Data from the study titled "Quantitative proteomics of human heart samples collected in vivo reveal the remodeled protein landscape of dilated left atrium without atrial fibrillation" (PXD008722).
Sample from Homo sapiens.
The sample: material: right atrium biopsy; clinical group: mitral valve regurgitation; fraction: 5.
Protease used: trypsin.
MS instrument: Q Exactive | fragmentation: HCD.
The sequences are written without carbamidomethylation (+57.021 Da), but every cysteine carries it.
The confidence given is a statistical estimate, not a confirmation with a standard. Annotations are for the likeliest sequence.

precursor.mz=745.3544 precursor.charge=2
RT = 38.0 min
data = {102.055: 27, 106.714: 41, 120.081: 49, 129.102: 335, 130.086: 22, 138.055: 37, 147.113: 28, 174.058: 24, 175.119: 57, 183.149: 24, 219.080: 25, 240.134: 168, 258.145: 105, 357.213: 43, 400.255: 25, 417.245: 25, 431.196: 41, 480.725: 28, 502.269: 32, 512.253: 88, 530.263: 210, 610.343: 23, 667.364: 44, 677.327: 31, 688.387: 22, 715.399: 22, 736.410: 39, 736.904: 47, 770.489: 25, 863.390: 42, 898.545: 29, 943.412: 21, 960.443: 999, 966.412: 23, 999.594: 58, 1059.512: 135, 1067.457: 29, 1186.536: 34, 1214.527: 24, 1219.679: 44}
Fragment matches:
175.12  y1
417.25  y3
677.33  y5
863.39  y7
960.44  y8
480.73  y8^2+
1059.51  y9
174.06  b1
431.20  b3
530.26  b4
1186.54  b10
943.41  y8-17
512.25  b4-18
502.27  a4
240.13  internal EK-18
258.15  internal EK
357.21  internal EKV
102.06  imm(E)
Likeliest peptide: (+42.01)-MEKVPGEMEIER 99%
Modified residues: acetylation on the N-terminus | Chemical formula: C62H104N16O22S2 | Calculated mass: 1488.6953 Da | Backbone bonds with an ion: 8 of 11 | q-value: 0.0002 | From protein: Cytoglobin (CYGB, Q8WWM9) | Measured neutral mass: 1488.694 Da | Order not fixed by the main ion series: E2-K3, G6-E7, M8-E9